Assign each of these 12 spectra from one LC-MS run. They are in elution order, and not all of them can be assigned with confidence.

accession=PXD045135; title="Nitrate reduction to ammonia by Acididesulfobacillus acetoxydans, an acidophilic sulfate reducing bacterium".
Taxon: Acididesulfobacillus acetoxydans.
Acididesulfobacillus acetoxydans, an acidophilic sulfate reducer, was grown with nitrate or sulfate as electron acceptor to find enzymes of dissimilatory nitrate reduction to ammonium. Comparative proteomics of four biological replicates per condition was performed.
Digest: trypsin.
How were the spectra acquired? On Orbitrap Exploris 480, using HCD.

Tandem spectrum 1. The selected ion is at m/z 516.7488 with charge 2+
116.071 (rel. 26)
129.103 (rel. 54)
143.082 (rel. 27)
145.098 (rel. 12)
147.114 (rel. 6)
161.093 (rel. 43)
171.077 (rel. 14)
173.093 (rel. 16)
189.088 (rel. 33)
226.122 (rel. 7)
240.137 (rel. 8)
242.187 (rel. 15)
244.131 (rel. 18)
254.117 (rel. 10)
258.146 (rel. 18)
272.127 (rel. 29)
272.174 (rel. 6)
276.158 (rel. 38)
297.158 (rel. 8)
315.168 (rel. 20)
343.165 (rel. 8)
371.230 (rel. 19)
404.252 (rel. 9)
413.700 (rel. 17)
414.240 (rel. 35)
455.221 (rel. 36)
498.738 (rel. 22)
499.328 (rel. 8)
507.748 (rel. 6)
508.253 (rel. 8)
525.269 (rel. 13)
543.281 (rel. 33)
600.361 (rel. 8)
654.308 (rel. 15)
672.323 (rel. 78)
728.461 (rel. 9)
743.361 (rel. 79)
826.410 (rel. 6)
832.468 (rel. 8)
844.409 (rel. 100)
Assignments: 844.409 -> y8, 743.361 -> y7, 672.323 -> y6, 129.103 -> y1-H2O, 161.093 -> a2, 414.240 -> y4, 543.281 -> y5, 189.088 -> b2, 272.127 -> b3-H2O, 315.168 -> y3, 413.700 -> y8-H2O^2, 173.093 -> int(TA), 654.308 -> y6-H2O, 171.077 -> b2-H2O, 525.269 -> y5-H2O, 145.098 -> int(TA-CO), 297.158 -> y3-H2O, 343.165 -> b4-H2O, 508.253 -> parent-H2O^2 M+1, 507.748 -> parent-H2O^2, 147.114 -> y1
Candidate peptides:
1. STTAEEVN[-17.0265]AK, 70%

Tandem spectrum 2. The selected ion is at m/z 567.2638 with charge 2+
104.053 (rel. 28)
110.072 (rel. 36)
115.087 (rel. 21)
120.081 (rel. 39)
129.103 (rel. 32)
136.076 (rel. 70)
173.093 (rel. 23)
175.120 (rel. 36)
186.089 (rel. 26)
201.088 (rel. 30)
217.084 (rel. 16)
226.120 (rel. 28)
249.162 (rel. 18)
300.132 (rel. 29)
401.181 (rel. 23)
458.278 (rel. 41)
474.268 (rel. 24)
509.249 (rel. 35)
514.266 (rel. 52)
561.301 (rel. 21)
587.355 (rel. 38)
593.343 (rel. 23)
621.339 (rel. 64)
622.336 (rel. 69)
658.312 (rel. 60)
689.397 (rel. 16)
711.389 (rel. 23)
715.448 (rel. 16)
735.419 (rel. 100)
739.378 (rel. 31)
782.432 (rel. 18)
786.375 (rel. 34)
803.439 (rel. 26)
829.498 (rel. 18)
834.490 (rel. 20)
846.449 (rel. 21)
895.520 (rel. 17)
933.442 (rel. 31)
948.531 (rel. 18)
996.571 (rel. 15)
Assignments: 658.312 -> y5, 120.081 -> imm. F, 175.120 -> y1, 110.072 -> imm. H, 786.375 -> y6, 933.442 -> y7, 201.088 -> b2, 104.053 -> imm. M, 173.093 -> a2
Candidate peptides:
1. AEFQSMQHR, 98%
Chemical formula: C47H72N16O15S
Termini: one end was not made by the enzyme
Order taken from the database: A1-E2, S5-H8

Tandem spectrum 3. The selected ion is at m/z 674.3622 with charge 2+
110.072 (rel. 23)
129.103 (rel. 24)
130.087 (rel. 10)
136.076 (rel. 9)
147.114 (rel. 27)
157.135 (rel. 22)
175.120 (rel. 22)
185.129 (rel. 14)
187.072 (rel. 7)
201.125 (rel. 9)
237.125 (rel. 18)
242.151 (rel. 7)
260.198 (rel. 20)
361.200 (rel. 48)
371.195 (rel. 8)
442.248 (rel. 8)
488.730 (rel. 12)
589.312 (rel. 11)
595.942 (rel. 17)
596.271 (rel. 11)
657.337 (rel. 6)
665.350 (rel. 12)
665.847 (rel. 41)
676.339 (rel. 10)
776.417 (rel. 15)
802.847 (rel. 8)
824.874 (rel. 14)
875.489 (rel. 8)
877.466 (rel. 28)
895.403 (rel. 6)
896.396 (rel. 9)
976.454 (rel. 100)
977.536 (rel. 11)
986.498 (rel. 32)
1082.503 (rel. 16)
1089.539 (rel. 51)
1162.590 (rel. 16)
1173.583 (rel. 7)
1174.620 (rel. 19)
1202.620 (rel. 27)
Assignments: 665.847 -> parent-NH3^2 M+1, 877.466 -> y9, 147.114 -> y1, 129.103 -> y1-H2O, 157.135 -> a2, 1162.590 -> y12, 776.417 -> y8, 185.129 -> b2, 665.350 -> parent-NH3^2, 130.087 -> y1-NH3, 371.195 -> b4, 242.151 -> b3
Candidate peptides:
1. ALGEVTGDSAVLSK as its M+1 isotope, 85%
Chemical formula: C57H99N15O22
Order taken from the database: A1-L2, G7-S13

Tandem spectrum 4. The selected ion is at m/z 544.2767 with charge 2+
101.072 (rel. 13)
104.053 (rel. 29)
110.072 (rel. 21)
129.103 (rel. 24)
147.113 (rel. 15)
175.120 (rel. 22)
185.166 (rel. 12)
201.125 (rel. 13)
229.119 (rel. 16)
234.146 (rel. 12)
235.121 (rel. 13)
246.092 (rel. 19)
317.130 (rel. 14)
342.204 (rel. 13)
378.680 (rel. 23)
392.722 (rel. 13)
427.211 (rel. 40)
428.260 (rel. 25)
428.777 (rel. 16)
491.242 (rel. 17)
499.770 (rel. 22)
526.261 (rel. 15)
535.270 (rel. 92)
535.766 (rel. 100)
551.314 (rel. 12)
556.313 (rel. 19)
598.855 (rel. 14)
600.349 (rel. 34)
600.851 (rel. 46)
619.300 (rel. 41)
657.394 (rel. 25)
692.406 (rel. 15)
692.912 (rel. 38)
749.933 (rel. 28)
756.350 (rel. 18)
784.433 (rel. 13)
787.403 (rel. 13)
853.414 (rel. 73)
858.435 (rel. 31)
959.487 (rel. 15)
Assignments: 535.766 -> parent-NH3^2, 535.270 -> parent-H2O^2, 858.435 -> y8, 129.103 -> y1-H2O, 147.113 -> y1, 959.487 -> y9, 101.072 -> a1, 787.403 -> y7, 234.146 -> y2
Candidate peptides:
1. QTADIFGVSK + a sodium ion in place of a proton (+21.982 Da) (site open), 75%

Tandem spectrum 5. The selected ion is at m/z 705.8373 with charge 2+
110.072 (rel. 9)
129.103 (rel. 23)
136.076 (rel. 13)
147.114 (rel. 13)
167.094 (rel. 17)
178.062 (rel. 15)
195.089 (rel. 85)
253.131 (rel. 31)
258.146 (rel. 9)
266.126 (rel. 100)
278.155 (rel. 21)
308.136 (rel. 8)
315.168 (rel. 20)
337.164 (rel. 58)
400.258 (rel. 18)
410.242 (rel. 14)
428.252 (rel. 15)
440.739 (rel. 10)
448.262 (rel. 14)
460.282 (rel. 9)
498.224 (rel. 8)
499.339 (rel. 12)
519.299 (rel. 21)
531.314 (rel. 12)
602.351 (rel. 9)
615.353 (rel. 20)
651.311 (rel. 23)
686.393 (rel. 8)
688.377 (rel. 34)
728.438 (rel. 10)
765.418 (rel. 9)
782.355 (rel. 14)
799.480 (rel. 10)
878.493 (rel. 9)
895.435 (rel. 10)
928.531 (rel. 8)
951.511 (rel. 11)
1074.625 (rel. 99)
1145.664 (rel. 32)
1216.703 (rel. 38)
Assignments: 253.131 -> y2, 651.311 -> y6, 782.355 -> y7, 895.435 -> y8, 110.072 -> imm. H, 498.224 -> b5-H2O
Candidate peptides:
1. EGETVIMPSDVPH, 75%

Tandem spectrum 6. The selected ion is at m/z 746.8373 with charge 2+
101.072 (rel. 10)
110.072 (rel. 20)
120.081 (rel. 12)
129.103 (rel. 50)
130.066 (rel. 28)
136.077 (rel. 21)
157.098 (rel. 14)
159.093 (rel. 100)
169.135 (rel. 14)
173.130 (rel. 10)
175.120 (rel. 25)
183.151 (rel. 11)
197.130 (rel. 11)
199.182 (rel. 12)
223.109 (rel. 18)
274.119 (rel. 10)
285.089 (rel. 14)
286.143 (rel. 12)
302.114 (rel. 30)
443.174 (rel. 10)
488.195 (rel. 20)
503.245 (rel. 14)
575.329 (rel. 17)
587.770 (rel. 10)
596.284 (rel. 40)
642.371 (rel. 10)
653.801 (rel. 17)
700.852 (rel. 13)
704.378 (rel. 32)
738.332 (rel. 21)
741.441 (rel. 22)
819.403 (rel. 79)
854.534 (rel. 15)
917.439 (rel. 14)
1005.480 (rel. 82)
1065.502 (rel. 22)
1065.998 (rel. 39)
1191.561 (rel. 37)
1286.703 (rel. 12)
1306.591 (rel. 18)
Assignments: 159.093 -> imm. W, 1005.480 -> y8, 819.403 -> y7, 596.284 -> y9^2, 1191.561 -> y9, 704.378 -> y6, 302.114 -> b2, 175.120 -> y1, 738.332 -> parent-NH3^2, 488.195 -> b3, 1306.591 -> y10, 653.801 -> y10^2, 575.329 -> y5, 503.245 -> y8^2, 587.770 -> y9-NH3^2, 274.119 -> a2
Candidate peptides:
1. WDWWDENGKTR, 99%
Chemical formula: C68H89N19O20
Termini: one end was not made by the enzyme
Order taken from the database: N7-T10

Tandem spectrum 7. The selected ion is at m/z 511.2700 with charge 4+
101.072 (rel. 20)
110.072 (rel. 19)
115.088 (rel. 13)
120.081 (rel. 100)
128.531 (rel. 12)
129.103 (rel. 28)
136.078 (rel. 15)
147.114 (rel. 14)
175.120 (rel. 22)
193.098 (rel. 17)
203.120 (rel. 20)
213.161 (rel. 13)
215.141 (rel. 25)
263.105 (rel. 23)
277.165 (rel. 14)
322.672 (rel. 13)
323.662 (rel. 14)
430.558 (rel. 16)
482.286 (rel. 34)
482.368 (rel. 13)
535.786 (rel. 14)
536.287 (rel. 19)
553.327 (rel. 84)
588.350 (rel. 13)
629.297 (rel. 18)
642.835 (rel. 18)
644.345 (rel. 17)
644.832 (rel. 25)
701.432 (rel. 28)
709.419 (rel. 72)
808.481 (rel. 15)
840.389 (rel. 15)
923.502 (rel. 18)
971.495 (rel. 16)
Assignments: 120.081 -> imm. F, 553.327 -> y5, 709.419 -> y7, 482.286 -> y4, 215.141 -> int(TL), 263.105 -> int(FD), 175.120 -> y1, 101.072 -> imm. Q, 536.287 -> y5-NH3, 110.072 -> imm. H, 923.502 -> y9, 629.297 -> b6, 971.495 -> b9, 808.481 -> y8, 840.389 -> b8-H2O, 535.786 -> y10^2, 277.165 -> y5^2
Candidate peptides:
1. FMGHGVQTLFDVGVAGLHR as its M+1 isotope, 90%
Chemical formula: C92H141N27O24S
Order taken from the database: F1-V6, Q7-L9, G13-V14, G16-H18

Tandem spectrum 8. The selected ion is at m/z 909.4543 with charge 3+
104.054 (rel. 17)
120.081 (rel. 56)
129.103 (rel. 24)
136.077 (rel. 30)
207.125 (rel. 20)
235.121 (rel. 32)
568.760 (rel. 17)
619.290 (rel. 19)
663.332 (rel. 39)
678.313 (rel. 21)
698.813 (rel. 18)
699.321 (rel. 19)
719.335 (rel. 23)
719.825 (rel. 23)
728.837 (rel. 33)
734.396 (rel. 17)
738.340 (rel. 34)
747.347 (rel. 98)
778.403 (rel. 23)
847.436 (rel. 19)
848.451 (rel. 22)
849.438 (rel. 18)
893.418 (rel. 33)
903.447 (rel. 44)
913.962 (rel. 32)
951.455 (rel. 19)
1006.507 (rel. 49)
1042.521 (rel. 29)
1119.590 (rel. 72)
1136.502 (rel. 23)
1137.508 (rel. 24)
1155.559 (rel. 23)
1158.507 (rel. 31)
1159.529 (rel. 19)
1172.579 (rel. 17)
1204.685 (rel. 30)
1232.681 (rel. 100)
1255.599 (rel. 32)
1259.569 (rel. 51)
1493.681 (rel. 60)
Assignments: 1232.681 -> b10, 747.347 -> y13^2, 1119.590 -> b9, 1493.681 -> y13, 120.081 -> imm. F, 1259.569 -> y11, 1006.507 -> b8, 903.447 -> parent-NH3^3, 738.340 -> y13-H2O^2, 893.418 -> b7, 235.121 -> int(PH), 1158.507 -> y10, 136.077 -> imm. Y, 1204.685 -> a10, 207.125 -> int(PH-CO), 699.321 -> y12^2 M+1, 698.813 -> y12^2, 104.054 -> imm. M
Candidate peptides:
1. FRPETDFILIPHTSMDTLDYTGR as its M+1 isotope, 90%
Chemical formula: C122H185N31O38S
Order taken from the database: F1-F7, S14-R23

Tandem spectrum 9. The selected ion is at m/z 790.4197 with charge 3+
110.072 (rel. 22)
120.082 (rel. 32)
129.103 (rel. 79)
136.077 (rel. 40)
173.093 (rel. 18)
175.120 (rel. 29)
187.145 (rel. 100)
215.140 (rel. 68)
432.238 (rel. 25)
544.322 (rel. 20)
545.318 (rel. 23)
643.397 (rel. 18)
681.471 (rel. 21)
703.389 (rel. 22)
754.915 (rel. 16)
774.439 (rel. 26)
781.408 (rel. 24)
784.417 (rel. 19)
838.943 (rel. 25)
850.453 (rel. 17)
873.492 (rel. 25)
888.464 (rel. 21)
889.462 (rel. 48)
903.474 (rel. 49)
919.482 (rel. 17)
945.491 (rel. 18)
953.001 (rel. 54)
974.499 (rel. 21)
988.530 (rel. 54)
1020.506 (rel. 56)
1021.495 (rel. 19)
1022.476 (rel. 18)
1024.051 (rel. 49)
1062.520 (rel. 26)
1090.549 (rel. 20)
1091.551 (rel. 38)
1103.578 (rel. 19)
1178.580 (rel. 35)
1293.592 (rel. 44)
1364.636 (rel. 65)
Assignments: 953.001 -> y18^2, 988.530 -> y19^2, 903.474 -> y17^2, 1024.051 -> y20^2, 136.077 -> imm. Y, 120.082 -> imm. F, 175.120 -> y1, 774.439 -> y7, 1062.520 -> y10-NH3, 838.943 -> y16^2, 544.322 -> y5, 784.417 -> parent-NH3^3, 643.397 -> y6
Candidate peptides:
1. YGTAAVEALREGAFGTMVALQGR as its M+1 isotope, 90%
Chemical formula: C103H166N30O32S
Order taken from the database: Y1-T3, A8-T16, A19-G22

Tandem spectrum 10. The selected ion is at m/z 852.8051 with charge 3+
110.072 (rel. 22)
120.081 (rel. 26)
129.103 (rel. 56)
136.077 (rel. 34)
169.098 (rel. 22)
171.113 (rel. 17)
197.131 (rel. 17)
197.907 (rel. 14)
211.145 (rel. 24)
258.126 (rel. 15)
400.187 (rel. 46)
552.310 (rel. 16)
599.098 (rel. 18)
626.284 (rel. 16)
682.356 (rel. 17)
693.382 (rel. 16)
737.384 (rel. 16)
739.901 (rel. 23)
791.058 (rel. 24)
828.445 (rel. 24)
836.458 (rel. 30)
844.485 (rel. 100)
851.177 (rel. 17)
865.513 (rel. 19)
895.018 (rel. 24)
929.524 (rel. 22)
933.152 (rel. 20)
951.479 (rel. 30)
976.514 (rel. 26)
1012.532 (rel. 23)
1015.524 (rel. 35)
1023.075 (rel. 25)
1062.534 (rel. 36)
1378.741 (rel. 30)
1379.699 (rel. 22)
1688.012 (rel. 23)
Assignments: 844.485 -> y15^2, 129.103 -> y1-H2O, 400.187 -> b4, 136.077 -> imm. Y, 1378.741 -> y12, 929.524 -> y17^2, 865.513 -> y7, 171.113 -> b2, 552.310 -> y4
Candidate peptides:
1. IGNDIWAVPIVN[+0.9840]GNNLSLLYNKK, 60%
2. IGNDIWAVPIVNGN[+0.9840]NLSLLYNKK, 15%
3. IGNDIWAVPIVNGNN[+0.9840]LSLLYNKK, 10%
The site of the modification is ambiguous.

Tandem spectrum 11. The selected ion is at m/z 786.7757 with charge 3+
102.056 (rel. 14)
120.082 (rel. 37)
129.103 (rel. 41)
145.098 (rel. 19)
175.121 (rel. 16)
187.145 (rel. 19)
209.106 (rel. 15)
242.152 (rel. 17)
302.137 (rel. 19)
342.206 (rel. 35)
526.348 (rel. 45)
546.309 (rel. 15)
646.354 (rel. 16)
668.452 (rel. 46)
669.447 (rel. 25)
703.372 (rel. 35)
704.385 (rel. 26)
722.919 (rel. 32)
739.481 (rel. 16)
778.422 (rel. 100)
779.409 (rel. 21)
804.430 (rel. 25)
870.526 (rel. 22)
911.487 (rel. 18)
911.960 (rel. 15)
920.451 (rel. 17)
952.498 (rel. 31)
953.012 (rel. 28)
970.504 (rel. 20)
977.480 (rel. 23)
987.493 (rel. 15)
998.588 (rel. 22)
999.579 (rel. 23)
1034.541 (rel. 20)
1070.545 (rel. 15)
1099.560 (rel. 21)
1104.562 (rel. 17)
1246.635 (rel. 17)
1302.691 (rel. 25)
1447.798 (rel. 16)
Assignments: 668.452 -> y6, 120.082 -> imm. F, 998.588 -> y9, 870.526 -> y8, 1099.560 -> b11, 1246.635 -> b12, 175.121 -> y1, 739.481 -> y7, 209.106 -> b2
Candidate peptides:
1. AHPSPLNGPDLFIQMAPIVALR as its M+1 isotope, 90%
Chemical formula: C108H173N29O28S
Order taken from the database: A1-H2, P3-L11, P17-L21

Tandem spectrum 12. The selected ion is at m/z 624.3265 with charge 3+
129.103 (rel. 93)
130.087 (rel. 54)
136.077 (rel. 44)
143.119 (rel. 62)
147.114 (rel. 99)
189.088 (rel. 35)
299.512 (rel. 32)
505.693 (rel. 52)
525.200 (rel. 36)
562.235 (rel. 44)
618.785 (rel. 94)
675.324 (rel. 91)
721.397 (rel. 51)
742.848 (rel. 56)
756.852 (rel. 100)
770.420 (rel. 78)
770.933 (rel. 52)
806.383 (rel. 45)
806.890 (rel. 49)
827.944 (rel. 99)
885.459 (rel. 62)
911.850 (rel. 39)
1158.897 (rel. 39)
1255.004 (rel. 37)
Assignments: 827.944 -> y14^2, 147.114 -> y1, 129.103 -> y1-H2O, 770.420 -> y13^2, 885.459 -> y15^2, 130.087 -> y1-NH3, 136.077 -> imm. Y, 189.088 -> a2
Candidate peptides:
1. TDDVANLQDLLIYVLK with a potassium ion in place of a proton (+37.956 Da) (unlocalised), 35%